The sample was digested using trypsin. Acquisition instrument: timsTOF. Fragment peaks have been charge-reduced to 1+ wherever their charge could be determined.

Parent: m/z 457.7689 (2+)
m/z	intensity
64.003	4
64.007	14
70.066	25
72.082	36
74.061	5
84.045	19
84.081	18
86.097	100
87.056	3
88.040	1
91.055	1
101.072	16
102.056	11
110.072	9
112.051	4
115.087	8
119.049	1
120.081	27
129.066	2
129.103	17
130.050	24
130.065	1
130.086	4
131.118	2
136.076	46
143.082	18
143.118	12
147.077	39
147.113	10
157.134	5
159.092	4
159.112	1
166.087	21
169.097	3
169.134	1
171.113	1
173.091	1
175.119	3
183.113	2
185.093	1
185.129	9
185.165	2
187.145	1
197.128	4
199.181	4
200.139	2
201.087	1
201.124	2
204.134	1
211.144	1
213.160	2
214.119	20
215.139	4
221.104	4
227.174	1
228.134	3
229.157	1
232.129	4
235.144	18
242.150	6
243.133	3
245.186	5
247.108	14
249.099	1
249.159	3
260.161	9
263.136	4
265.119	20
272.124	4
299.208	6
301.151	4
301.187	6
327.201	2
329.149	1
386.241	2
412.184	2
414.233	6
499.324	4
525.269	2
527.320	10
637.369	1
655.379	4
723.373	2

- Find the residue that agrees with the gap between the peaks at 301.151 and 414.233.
  gap=113.082; residue=leucine or isoleucine (L/I); residue mass=113.084

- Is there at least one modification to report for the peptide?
  No, none.

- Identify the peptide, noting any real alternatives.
  KGDIIQLQ - very likely

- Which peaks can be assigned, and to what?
  imm. L/I 86.10
y1 147.08
y1-NH3 130.05
imm. Q-NH3 84.05
imm. K-NH3 84.08
imm. Q 101.07
b5 527.32
y2 260.16
b4 414.23
y2-H2O 242.15
b3 301.15
b6 655.38
a5 499.32
b2-NH3 169.10
y2-NH3 243.13
a4 386.24
y1-H2O 129.07
imm. D 88.04
b6-H2O 637.37

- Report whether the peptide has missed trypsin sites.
  n = 1; after K1.

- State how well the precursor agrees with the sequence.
  With a calculated m/z of 457.7689, the error comes to 0.0 ppm.